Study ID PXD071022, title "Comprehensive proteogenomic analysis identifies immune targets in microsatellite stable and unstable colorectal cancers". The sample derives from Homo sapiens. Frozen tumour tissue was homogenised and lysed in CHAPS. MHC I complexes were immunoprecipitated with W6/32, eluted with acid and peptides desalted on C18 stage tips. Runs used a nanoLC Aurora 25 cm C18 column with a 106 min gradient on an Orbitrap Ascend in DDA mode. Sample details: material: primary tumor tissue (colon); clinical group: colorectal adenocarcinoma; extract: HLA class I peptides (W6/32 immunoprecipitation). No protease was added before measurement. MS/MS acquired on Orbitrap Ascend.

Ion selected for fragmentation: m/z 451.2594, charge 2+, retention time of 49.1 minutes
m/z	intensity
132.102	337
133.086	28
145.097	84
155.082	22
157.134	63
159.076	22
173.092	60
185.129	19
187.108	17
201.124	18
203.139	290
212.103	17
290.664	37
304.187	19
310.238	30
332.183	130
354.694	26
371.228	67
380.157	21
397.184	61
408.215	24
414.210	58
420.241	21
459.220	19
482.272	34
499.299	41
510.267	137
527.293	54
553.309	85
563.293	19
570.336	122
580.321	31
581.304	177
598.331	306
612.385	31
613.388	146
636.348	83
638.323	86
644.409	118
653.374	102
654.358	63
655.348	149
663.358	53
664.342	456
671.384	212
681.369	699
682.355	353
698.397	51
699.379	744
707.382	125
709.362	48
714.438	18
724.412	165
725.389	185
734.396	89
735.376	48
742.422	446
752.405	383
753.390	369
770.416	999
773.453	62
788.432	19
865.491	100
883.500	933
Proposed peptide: QERLATAL, very high
Modifications: none
Elemental formula: C38H68N12O13
Monoisotopic mass: 900.5029 Da
Matched intensity: 63%
Precursor neutral mass: 900.504 Da
Stretches of unproven order: none
Peak assignments:
132.102	337	y_1
133.086	28	unknown
145.097	84	internal AT-CO
155.082	22	internal AT-H2O
157.134	63	unknown
159.076	22	unknown
173.092	60	internal AT
185.129	19	y_2-H2O
187.108	17	unknown
201.124	18	unknown
203.139	290	y_2
212.103	17	unknown
290.664	37	b_5-H2O 2+
304.187	19	y_3
310.238	30	unknown
332.183	130	unknown
354.694	26	unknown
371.228	67	unknown
380.157	21	unknown
397.184	61	b_3-NH3
408.215	24	unknown
414.210	58	b_3
420.241	21	unknown
459.220	19	unknown
482.272	34	unknown
499.299	41	a_4
510.267	137	b_4-NH3
527.293	54	b_4
553.309	85	unknown
563.293	19	unknown
570.336	122	a_5
580.321	31	b_5-H2O
581.304	177	b_5-NH3
598.331	306	b_5
612.385	31	unknown
613.388	146	unknown
636.348	83	unknown
638.323	86	unknown
644.409	118	y_6
653.374	102	unknown
654.358	63	unknown
655.348	149	unknown
663.358	53	unknown
664.342	456	unknown
671.384	212	a_6
681.369	699	b_6-H2O
682.355	353	b_6-NH3
698.397	51	unknown
699.379	744	b_6
707.382	125	unknown
709.362	48	unknown
714.438	18	unknown
724.412	165	unknown
725.389	185	unknown
734.396	89	unknown
735.376	48	unknown
742.422	446	a_7
752.405	383	b_7-H2O
753.390	369	b_7-NH3
770.416	999	b_7
773.453	62	y_7
788.432	19	unknown
865.491	100	unknown
883.500	933	unknown